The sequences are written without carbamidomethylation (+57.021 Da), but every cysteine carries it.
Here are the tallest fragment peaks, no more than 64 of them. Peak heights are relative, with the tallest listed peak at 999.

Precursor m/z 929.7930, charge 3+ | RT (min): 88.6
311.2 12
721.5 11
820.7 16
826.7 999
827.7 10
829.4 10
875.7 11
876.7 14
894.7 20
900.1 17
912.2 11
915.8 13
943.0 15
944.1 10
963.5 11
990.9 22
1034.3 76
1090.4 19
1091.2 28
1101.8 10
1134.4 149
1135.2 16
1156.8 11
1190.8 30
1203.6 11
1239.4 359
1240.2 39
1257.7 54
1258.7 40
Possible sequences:
* YFPISLSDLASVDYDPFMHLESLK (0.90)
PTMs: none | Theoretical neutral mass: 2786.3513 Da | Precursor error: +2.1 ppm | Matched intensity: 80% | Neutral mass: 2786.357 Da
Ion assignments:
311.2 12 ?
721.5 11 ?
820.7 16 ?
826.7 999 y22³⁺
827.7 10 ?
829.4 10 ?
875.7 11 ?
876.7 14 ?
894.7 20 ?
900.1 17 ?
912.2 11 ?
915.8 13 ?
943.0 15 ?
944.1 10 ?
963.5 11 ?
990.9 22 y17²⁺
1034.3 76 y18²⁺
1090.4 19 ?
1091.2 28 ?
1101.8 10 ?
1134.4 149 y20²⁺
1135.2 16 ?
1156.8 11 ?
1190.8 30 y21²⁺
1203.6 11 ?
1239.4 359 y22²⁺
1240.2 39 ?
1257.7 54 ?
1258.7 40 ?

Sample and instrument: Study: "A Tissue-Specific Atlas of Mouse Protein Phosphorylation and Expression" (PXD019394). Origin (species): Mus musculus. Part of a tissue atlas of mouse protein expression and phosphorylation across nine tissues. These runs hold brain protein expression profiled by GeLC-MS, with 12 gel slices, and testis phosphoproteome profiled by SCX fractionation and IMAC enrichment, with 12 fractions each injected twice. Experimental condition: run type: fraction series; material: brain; extract: whole proteome, in-gel tryptic digest; fraction: 2. Digested with trypsin. Acquisition: CID on LTQ Orbitrap. The fragment scans are low resolution (about ±0.5 m/z).